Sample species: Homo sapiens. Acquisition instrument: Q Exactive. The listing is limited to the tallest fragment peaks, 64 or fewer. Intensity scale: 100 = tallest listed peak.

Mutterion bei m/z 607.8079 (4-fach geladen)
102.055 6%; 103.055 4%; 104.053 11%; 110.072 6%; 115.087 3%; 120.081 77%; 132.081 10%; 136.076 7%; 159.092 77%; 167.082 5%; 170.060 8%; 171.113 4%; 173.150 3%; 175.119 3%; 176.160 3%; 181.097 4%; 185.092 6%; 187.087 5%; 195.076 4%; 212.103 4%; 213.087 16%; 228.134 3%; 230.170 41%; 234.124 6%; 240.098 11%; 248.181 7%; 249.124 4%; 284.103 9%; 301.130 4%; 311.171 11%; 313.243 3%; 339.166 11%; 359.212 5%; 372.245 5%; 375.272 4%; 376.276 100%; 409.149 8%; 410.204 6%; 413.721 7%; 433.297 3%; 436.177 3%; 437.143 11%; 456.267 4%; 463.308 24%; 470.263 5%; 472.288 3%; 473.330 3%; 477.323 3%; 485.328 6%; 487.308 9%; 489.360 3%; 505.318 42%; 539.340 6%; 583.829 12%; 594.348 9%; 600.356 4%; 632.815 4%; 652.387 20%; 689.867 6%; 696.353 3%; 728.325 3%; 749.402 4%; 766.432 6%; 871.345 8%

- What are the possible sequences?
  [+229.1629]-ENRQS[+79.9663]IINPDWNFEK[+229.1629]
Conf.: very high, 99%
Could also be: -

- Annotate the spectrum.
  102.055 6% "imm E"; 103.055 4% "?"; 104.053 11% "?"; 110.072 6% "?"; 115.087 3% "?"; 120.081 77% "imm F"; 132.081 10% "?"; 136.076 7% "?"; 159.092 77% "imm W"; 167.082 5% "?"; 170.060 8% "?"; 171.113 4% "?"; 173.150 3% "?"; 175.119 3% "?"; 176.160 3% "?"; 181.097 4% "?"; 185.092 6% "internal PD-CO"; 187.087 5% "?"; 195.076 4% "?"; 212.103 4% "internal NP"; 213.087 16% "internal PD"; 228.134 3% "internal IN"; 230.170 41% "cleaved tag"; 234.124 6% "?"; 240.098 11% "?"; 248.181 7% "?"; 249.124 4% "?"; 284.103 9% "?"; 301.130 4% "internal WN"; 311.171 11% "?"; 313.243 3% "?"; 339.166 11% "?"; 359.212 5% "b(1)+"; 372.245 5% "?"; 375.272 4% "?"; 376.276 100% "y(1)+"; 409.149 8% "internal QS[+79.9663]I"; 410.204 6% "?"; 413.721 7% "b(5)-H3PO4++"; 433.297 3% "?"; 436.177 3% "?"; 437.143 11% "?"; 456.267 4% "?"; 463.308 24% "?"; 470.263 5% "b(6)-H3PO4++"; 472.288 3% "?"; 473.330 3% "?"; 477.323 3% "?"; 485.328 6% "?"; 487.308 9% "y(2)-H2O+"; 489.360 3% "?"; 505.318 42% "y(2)+"; 539.340 6% "?"; 583.829 12% "b(8)-H3PO4++"; 594.348 9% "?"; 600.356 4% "?"; 632.815 4% "b(8)++"; 652.387 20% "y(3)+"; 689.867 6% "b(10)-H3PO4++"; 696.353 3% "?"; 728.325 3% "?"; 749.402 4% "y(4)-NH3+"; 766.432 6% "y(4)+"; 871.345 8% "?"

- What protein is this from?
  Vesicle-fusing ATPase (NSF, P46459), residues 203 to 217.

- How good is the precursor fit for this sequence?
  m/z (calc) = 607.8070; error = +1.4 ppm.